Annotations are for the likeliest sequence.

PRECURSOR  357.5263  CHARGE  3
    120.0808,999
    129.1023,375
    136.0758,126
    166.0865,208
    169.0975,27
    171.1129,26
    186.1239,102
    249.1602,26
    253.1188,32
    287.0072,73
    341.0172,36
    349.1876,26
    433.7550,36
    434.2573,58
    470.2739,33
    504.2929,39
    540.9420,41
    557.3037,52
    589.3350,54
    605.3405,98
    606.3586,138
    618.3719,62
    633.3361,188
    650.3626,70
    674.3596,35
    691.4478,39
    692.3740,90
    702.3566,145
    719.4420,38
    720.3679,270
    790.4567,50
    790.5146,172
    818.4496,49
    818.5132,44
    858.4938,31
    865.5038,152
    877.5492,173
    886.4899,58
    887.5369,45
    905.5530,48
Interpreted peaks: 120.0808 is Imm-F, 136.0758 is Imm-Y, 166.0865 is y(1), 169.0975 is b(2)-NH3, 186.1239 is b(2), 253.1188 is y(2), 349.1876 is b(3), 470.2739 is internal LRAE, 504.2929 is internal YLRA, 618.3719 is b(5), 790.4567 is a(7), 818.4496 is b(7)
Likeliest peptide: GKYLRAESF (firm, 99%)
Modifications: none
Error: +1.3 ppm
Backbone bonds with an ion: 5 of 8
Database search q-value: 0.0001
Protein match: A-kinase anchor protein 9 (AKAP9, Q99996)
Protein positions: 3703-3711
Taxon: Homo sapiens
Neutral mass: 1069.557 Da
Residues the ladder does not order: G1-K2, L4-R5, A6-E7

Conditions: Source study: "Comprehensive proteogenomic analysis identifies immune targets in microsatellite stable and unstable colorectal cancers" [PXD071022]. The sample under study is from Homo sapiens. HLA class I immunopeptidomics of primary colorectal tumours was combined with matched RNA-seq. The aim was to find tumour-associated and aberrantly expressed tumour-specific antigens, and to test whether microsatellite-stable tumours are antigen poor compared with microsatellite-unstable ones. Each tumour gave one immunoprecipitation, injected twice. Sample conditions: material: primary tumor tissue (colon); clinical group: colorectal adenocarcinoma; extract: HLA class I peptides (W6/32 immunoprecipitation). Measurement was carried out with no protease digestion. Spectra were acquired on Orbitrap Ascend.